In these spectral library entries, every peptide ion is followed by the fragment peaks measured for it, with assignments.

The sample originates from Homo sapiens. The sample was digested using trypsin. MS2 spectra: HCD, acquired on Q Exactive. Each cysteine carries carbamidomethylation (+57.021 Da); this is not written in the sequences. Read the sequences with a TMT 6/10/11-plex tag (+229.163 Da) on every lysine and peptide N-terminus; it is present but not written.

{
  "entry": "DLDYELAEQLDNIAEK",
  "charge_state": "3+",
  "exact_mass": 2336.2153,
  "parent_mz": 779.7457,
  "mz": [100.112, 101.071, 102.055, 107.967, 110.072, 116.071, 120.081, 136.076, 146.096, 155.081, 173.092, 175.119, 185.128, 197.128, 199.108, 200.139, 201.087, 201.123, 211.037, 214.155, 225.124, 227.102, 228.134, 229.118, 230.077, 230.170, 240.098, 242.149, 245.077, 258.108, 259.180, 277.118, 287.175, 288.203, 293.113, 339.165, 340.150, 343.160, 345.196, 376.275, 433.211, 487.307, 489.360, 489.751, 505.318, 525.267, 558.344, 566.291, 573.307, 576.355, 689.441, 736.372, 803.481, 837.417, 864.411, 865.413, 901.482, 918.509, 950.499, 978.498, 1049.535, 1109.504, 1178.572, 1306.631],
  "h": [361, 1759, 3086, 957, 1003, 733, 3064, 2859, 3047, 903, 964, 2891, 943, 809, 1068, 988, 2930, 731, 897, 329, 399, 390, 757, 1014, 1000, 5684, 2769, 595, 618, 945, 4524, 374, 1847, 1451, 712, 346, 334, 703, 1121, 8125, 1412, 873, 895, 994, 4863, 328, 324, 1023, 5259, 9390, 1293, 2856, 1255, 1104, 369, 10000, 367, 1547, 318, 4062, 2192, 415, 902, 343],
  "label": ["", "imm Q", "imm E", "", "", "", "", "imm Y", "", "", "internal AE-CO", "", "internal LA", "", "", "internal NI-CO", "internal AE", "internal LD-CO", "", "internal QL-CO", "", "", "internal NI", "internal LD", "internal DN", "whole tag", "internal EQ-H2O", "internal QL", "", "internal EQ", "", "", "", "", "internal YE", "", "", "internal LDN", "b1", "y1", "", "y2-H2O", "", "", "y2", "", "y3-H2O", "", "b3", "y3", "y4", "b4", "y5", "a5", "", "b5", "y6-NH3", "y6", "a6", "b6", "b7", "", "b8", "b9"]
}
Chance of being right: 99%

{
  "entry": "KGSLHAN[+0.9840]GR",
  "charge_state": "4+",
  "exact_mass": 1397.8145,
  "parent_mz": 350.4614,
  "mz": [100.051, 110.072, 112.087, 115.087, 116.071, 141.066, 158.092, 172.108, 173.092, 175.119, 181.108, 198.087, 209.103, 215.114, 230.170, 232.140, 248.181, 275.171, 278.136, 280.220, 294.218, 312.130, 318.548, 322.728, 330.141, 344.250, 347.168, 347.214, 352.247, 357.239, 365.745, 366.244, 376.275, 393.784, 398.755, 399.784, 401.178, 408.288, 408.789, 418.204, 422.786, 447.279, 477.318, 546.361, 555.263, 659.444, 662.453],
  "h": [284, 10000, 304, 213, 275, 149, 1129, 201, 175, 784, 157, 215, 147, 688, 2144, 4602, 797, 223, 359, 211, 220, 205, 163, 684, 179, 169, 770, 132, 3203, 145, 221, 3569, 419, 140, 192, 159, 155, 248, 4116, 1092, 547, 320, 149, 227, 254, 224, 174],
  "label": ["", "imm H", "imm R-NH3", "", "", "", "y1-NH3", "", "", "y1", "internal HA-CO", "", "internal HA", "y2-NH3", "whole tag", "y2", "", "", "y5++", "", "b1++", "", "", "b2++", "y3-NH3", "", "y3", "", "", "b3-H2O++", "", "b3++", "", "", "", "", "y4-NH3", "", "", "y4", "b4++", "", "", "", "y5", "", ""]
}
Chance of being right: 99%

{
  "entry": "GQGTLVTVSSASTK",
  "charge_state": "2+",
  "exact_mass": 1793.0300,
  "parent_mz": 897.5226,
  "mz": [109.028, 110.071, 136.075, 138.054, 144.065, 145.049, 168.065, 171.075, 173.149, 175.118, 176.159, 186.075, 186.151, 188.159, 204.086, 230.169, 248.179, 259.195, 287.190, 317.200, 366.138, 376.273, 387.253, 415.247, 418.247, 472.269, 477.320, 489.321, 517.316, 522.312, 529.290, 545.321, 564.352, 573.316, 584.393, 588.354, 604.326, 630.398, 635.388, 658.403, 668.389, 686.400, 699.419, 717.432, 722.420, 757.474, 785.467, 802.443, 809.452, 868.503, 875.505, 886.513, 888.515, 889.010, 908.521, 967.572, 985.585, 1009.567, 1072.618, 1108.635, 1379.788, 1636.905, 1637.908, 1639.907],
  "h": [192, 174, 242, 10000, 999, 251, 2820, 219, 286, 226, 242, 1366, 253, 416, 3328, 3921, 444, 245, 926, 426, 298, 1384, 440, 659, 424, 411, 542, 244, 1068, 166, 284, 501, 916, 1426, 245, 168, 173, 547, 511, 504, 211, 1594, 188, 398, 402, 235, 1220, 193, 911, 259, 190, 723, 416, 501, 410, 195, 323, 908, 213, 473, 171, 423, 493, 395],
  "label": ["", "", "", "", "", "", "", "", "", "", "", "", "", "", "", "whole tag", "", "a1", "b1", "", "", "y1", "a2", "b2", "", "b3", "y2", "", "", "", "", "a4", "y3", "b4", "", "", "", "", "y4", "a5", "b5-H2O", "b5", "", "", "y5", "a6", "b6", "", "y6", "b7-H2O", "", "b7", "precursor-H2O++", "precursor-NH3++", "y7", "b8-H2O", "b8", "y8", "b9", "y9", "y12", "", "", ""]
}
Chance of being right: 99%